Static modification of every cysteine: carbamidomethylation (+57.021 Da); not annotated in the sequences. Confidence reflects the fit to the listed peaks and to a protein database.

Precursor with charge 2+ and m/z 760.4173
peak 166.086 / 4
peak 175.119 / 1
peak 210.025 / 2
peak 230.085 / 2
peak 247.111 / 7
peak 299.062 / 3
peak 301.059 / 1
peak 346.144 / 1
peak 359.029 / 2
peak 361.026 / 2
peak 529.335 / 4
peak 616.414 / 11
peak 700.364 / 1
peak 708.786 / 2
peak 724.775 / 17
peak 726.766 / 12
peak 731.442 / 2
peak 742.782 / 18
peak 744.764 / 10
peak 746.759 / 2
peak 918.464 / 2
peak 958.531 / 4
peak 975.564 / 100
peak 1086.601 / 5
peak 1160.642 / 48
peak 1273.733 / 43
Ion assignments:
175.119: y1 +R
616.414: y5
731.442: y6 +D
975.564: y8 +PF
1160.642: y10 +GQ
1273.733: y11 +I
247.111: b2 +VM(+15.99)
958.531: y8-NH3
1086.601: y9-NH3
What it could be: {"VM(+15.99)IGQPFDTIKVR": 0.99}
Modified residues: oxidation on M2
Elemental formula: C68H114N18O19S
Intensity explained: 73%
Bond coverage: 6 of 12
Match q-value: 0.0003
Observed mass: 1518.820 Da

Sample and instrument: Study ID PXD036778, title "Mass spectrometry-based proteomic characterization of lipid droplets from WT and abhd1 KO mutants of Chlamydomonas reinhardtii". The sample was prepared from Chlamydomonas reinhardtii. The sample: material: isolated lipid droplets; treatment: nitrogen starvation; genotype: wild type. Protease used: trypsin. These spectra were measured on Q Exactive HF.